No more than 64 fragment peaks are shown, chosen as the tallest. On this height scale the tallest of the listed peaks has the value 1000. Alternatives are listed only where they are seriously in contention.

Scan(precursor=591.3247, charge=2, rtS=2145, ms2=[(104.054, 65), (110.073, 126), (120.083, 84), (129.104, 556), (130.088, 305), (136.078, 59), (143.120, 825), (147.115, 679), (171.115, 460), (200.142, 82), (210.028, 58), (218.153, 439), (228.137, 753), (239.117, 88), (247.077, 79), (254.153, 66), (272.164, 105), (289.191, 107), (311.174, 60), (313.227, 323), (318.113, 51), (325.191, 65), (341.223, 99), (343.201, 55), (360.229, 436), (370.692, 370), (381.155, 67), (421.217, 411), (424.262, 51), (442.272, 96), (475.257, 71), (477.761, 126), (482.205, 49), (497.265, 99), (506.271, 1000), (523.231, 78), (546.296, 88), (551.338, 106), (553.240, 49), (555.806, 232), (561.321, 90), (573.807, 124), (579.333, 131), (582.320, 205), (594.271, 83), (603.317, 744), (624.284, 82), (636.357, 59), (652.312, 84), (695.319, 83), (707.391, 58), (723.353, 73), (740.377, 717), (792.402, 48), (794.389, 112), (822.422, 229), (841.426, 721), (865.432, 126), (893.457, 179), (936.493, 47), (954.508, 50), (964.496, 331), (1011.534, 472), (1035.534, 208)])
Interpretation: AVGLTHGADAAAK
Certainty: confident, 99%
Modifications: none
Chemical formula: C50H84N16O17
Calculated monoisotopic mass: 1180.6200 Da
Share of listed intensity explained: 89%
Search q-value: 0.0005
Fragment ions: 147.115: y1 | 218.153: y2 | 289.191: y3 | 360.229: y4 | 475.257: y5 | 546.296: y6 | 603.317: y7 | 740.377: y8 | 370.692: y8^2+ | 841.426: y9 | 421.217: y9^2+ | 954.508: y10 | 477.761: y10^2+ | 1011.534: y11 | 506.271: y11^2+ | 555.806: y12^2+ | 171.115: b2 | 228.137: b3 | 341.223: b4 | 442.272: b5 | 579.333: b6 | 636.357: b7 | 707.391: b8 | 822.422: b9 | 893.457: b10 | 964.496: b11 | 1035.534: b12 | 129.104: y1-18 | 130.088: y1-17 | 272.164: y3-17 | 343.201: y4-17 | 723.353: y8-17 | 936.493: y10-18 | 497.265: y11-18^2+ | 424.262: b5-18 | 561.321: b6-18 | 143.120: a2 | 200.142: a3 | 313.227: a4 | 551.338: a6 | 582.320: p-18^2+ | 239.117: int(TH) | 381.155: int(HGAD) | 110.073: immonium H

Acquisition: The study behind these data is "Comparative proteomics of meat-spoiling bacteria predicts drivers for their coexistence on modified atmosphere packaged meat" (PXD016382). Sample details: material: bacterial cells; medium: meat simulation medium; time: exponential growth phase. Protein digestion was performed with trypsin. The spectra come from Q Exactive HF-X, and fragmentation was by HCD.